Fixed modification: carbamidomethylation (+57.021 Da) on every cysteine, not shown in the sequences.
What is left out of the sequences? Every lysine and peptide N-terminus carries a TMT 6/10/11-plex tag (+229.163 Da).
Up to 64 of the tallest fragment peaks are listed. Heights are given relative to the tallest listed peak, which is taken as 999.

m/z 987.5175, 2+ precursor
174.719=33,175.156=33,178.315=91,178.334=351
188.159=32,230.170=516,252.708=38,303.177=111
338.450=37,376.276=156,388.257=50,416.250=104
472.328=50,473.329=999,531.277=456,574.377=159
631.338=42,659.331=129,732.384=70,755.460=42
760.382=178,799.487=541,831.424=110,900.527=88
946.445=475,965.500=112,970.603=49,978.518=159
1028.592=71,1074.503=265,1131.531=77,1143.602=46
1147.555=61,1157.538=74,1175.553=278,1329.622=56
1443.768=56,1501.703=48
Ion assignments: 376.28 -> y1 +K | 473.33 -> y2 +P | 574.38 -> y3 +T | 799.49 -> y6 +PGA | 900.53 -> y7 +T | 1028.59 -> y8 +Q | 1443.77 -> y12 | 416.25 -> b1 +W | 531.28 -> b2 +D | 659.33 -> b3 +Q | 760.38 -> b4 +T | 831.42 -> b5 +A | 946.45 -> b6 +D | 1074.50 -> b7 +Q | 1175.55 -> b8 +T | 1329.62 -> b10 +PG | 1501.70 -> b12 +AT | 1157.54 -> b8-H2O | 388.26 -> a1 | 631.34 -> a3 | 732.38 -> a4 | 1147.56 -> a8 | 978.52 -> parent-H2O 2+ | 230.17 -> cleaved tag
First choice: WDQTADQTPGATPK
Reliability: high
Modified residues: only the fixed ones
Molecular formula: C81[13C]8H138N20[15N]2O28
Calculated mass: 1973.0260 Da
Error: -2.8 ppm
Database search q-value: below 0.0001
From protein: Splicing factor 3B subunit 1 (SF3B1, O75533)
Protein positions: 200-213
Measured neutral mass: 1973.020 Da
Order taken from the database: P9-G10

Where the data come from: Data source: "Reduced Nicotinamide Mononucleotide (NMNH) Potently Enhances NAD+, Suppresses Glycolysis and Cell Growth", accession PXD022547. The specimen is from Homo sapiens. Experimental condition: material: cultured cells. Proteins were proteolysed with trypsin. Instrument = Orbitrap Fusion Lumos; fragmentation = HCD.